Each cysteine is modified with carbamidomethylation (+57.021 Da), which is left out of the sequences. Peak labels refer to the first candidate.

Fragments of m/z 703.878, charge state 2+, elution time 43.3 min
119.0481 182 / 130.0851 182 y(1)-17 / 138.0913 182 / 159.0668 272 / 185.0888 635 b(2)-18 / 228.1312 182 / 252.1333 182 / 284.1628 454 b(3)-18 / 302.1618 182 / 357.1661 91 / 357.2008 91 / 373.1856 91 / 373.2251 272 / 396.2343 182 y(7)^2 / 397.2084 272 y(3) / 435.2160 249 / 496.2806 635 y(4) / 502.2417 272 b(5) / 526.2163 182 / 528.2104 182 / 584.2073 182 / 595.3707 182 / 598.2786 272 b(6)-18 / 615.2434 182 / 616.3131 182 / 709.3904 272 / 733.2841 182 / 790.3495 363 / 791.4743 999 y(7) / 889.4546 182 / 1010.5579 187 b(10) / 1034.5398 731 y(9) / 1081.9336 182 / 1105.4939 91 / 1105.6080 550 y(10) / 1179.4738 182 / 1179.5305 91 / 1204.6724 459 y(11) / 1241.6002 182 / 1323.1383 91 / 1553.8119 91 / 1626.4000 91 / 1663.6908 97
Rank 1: TTVAENPVVVYSK 0.99
Formula: C63H103N15O21 | Theoretical neutral mass: 1405.7453 Da | Residues the ladder does not order: P7-V9, Y11-K13

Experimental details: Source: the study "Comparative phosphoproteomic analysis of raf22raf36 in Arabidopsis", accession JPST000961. organism=Arabidopsis thaliana. The proteins underwent trypsin digestion. For these measurements the instrument was TripleTOF 5600.